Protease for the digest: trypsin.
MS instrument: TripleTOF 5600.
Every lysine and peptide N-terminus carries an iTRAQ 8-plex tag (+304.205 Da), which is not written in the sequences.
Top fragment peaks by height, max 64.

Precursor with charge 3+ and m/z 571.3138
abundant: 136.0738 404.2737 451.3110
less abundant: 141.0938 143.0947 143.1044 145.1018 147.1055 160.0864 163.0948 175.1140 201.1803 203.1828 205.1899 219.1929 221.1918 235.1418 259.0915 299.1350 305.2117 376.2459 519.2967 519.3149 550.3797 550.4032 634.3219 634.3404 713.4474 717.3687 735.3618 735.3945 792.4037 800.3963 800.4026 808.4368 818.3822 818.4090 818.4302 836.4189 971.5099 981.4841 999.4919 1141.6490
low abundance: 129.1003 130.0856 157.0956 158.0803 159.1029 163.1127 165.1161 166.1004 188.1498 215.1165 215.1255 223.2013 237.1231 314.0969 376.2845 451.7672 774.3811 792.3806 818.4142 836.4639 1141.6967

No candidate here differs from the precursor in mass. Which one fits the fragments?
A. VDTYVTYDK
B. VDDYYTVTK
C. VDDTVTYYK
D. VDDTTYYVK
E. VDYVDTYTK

Result: D, VDDTTYYVK. Match counts for b and y ions: 3 for A, 4 for B, 5 for C, 9 for D and 3 for E.

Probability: 99%
Fragment matches: 136.0738 -> immonium Y, 451.3110 -> y1, 404.2737 -> b1, 836.4189 -> b5, 550.3797 -> y2, 634.3404 -> b3, 713.4474 -> y3, 305.2117 -> intact tag, 717.3687 -> b4-18, 735.3945 -> b4, 519.3149 -> b2, 981.4841 -> b6-18, 808.4368 -> a5, 999.4919 -> b6, 818.4142 -> b5-18, 376.2845 -> a1